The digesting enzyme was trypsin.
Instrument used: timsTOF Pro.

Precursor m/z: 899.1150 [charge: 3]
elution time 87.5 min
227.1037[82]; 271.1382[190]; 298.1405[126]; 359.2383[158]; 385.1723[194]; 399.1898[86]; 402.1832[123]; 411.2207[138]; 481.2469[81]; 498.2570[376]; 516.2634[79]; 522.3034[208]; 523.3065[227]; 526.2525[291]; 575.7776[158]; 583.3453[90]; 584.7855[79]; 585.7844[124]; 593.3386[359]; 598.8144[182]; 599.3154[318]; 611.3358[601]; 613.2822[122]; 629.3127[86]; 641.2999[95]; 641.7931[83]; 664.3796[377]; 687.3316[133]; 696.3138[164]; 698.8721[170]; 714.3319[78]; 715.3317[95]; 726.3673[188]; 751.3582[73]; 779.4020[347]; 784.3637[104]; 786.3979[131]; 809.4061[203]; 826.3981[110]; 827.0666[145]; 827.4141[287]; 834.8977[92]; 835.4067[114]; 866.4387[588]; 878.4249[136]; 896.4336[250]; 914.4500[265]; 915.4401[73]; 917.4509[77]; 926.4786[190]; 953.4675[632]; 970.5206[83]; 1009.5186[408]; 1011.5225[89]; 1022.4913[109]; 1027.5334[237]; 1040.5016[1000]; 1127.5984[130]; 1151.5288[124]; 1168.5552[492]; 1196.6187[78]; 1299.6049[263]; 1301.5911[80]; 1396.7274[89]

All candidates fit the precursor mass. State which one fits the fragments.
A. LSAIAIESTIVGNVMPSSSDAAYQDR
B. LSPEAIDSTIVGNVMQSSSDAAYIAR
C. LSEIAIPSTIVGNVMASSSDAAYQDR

Which one? B, LSPEAIDSTIVGNVMQSSSDAAYIAR.

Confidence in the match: almost certain
What each peak is:
359.2383	y3
522.3034	y4
593.3386	y5
664.3796	y6
779.4020	y7
866.4387	y8
953.4675	y9
1040.5016	y10
1168.5552	y11
584.7855	y11(2+)
1299.6049	y12
834.8977	y16(2+)
498.2570	b5
611.3358	b6
726.3673	b7
914.4500	b9
1027.5334	b10
1396.7274	b14
1022.4913	y10-H2O
1151.5288	y11-NH3
575.7776	y11-H2O(2+)
641.2999	y12-H2O(2+)
641.7931	y12-NH3(2+)
826.3981	y16-NH3(2+)
896.4336	b9-H2O
1009.5186	b10-H2O
583.3453	a6
227.1037	internal PE
271.1382	internal VGN
298.1405	internal PEA
385.1723	internal SPEA
402.1832	internal GNVM
411.2207	internal PEAI
526.2525	internal PEAID
613.2822	internal PEAIDS
835.4067	y16(2+) M+1